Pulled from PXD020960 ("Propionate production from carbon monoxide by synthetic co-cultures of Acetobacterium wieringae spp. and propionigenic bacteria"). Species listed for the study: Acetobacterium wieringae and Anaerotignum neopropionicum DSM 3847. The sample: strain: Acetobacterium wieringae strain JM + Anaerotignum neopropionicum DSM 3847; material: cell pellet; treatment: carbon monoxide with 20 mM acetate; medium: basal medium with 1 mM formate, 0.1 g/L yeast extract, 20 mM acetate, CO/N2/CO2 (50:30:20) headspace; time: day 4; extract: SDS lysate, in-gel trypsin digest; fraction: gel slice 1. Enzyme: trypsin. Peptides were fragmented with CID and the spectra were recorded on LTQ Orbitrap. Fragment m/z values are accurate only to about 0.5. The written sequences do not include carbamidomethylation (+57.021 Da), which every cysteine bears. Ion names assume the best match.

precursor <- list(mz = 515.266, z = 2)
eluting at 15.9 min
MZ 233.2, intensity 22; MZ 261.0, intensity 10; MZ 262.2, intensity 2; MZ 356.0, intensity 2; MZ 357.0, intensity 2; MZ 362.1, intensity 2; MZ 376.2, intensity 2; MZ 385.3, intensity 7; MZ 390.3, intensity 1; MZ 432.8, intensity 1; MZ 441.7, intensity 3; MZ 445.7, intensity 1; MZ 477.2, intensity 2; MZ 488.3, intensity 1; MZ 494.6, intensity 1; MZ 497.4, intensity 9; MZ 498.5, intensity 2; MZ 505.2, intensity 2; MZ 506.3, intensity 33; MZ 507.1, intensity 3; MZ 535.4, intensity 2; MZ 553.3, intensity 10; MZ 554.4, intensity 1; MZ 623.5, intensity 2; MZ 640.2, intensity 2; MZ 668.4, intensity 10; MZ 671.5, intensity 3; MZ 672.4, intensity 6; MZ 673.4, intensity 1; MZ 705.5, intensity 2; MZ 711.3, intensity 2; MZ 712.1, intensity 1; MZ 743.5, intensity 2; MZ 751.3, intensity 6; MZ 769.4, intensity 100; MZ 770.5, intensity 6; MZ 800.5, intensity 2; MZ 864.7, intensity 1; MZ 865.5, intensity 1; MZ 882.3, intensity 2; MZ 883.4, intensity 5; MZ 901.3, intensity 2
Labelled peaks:
769.4  y6+
506.3  parent-H2O++
233.2  a2+
261.0  b2+
668.4  y5+
553.3  y4+
385.3  y6++
770.5  y6+ M+1
883.4  b7+
441.7  y7++
362.1  b3+
554.4  y4+ M+1
Peptide candidates:
1) FITDYKDK (confident, 99%)
Chemical formula: C48H72N10O15
Backbone bonds with an ion: 5 of 7
Observed mass: 1028.517 Da
Stretches of unproven order: Y5-D7